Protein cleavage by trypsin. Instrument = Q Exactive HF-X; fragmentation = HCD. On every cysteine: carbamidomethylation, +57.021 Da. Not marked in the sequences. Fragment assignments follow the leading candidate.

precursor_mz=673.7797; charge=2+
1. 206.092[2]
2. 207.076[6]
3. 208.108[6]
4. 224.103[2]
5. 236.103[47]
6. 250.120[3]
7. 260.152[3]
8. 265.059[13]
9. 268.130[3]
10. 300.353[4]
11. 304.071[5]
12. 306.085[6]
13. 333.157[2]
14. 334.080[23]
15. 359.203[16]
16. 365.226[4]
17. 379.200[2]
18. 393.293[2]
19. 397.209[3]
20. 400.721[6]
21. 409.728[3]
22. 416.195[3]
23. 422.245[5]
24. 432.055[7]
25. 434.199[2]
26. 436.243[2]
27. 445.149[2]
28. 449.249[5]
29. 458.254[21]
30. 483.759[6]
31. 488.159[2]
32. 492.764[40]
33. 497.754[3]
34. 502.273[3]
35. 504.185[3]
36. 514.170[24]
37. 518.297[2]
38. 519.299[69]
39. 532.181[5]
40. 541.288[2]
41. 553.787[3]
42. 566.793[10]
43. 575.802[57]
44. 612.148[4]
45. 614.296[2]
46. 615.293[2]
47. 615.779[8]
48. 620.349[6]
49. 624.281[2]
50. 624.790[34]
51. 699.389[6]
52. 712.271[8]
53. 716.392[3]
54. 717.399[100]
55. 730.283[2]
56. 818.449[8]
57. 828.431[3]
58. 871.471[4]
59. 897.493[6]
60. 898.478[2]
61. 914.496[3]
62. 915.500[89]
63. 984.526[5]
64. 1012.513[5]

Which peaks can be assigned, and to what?
y3 365.23; y4 422.25; y5 519.30; y6 620.35; y7 717.40; y7++ 359.20; y8 818.45; y8++ 409.73; y9 915.50; y9++ 458.25; b2 265.06; b3 432.06; y5-NH3 502.27; y7-H2O 699.39; y8-H2O++ 400.72; y9-H2O 897.49; y9-NH3 898.48; y9-H2O++ 449.25; y10-H3PO4 984.53; y10-H3PO4++ 492.76; y11-H3PO4++ 541.29; b3-H3PO4 334.08; b5-H3PO4 532.18; b5-H2O 612.15; b7-H3PO4 730.28; p-H3PO4++ 624.79; internal PTPT 397.21

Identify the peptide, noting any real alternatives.
S(ph)PS(ph)PTPTPGPSR(+6)
Probability correct: 99%
Alternatives: none

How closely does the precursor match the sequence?
A theoretical m/z of 673.7779 puts the error at +2.7 ppm.

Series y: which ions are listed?
y3, y4, y5, y6, y7, y8 and y9.

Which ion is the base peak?
The ion observed at m/z 717.399 is y7. It represents the last 7 residues (PTPGPSR), charge 1+.

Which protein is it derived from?
Histone H3-like centromeric protein A (CENPA, P49450), residues 17 to 28.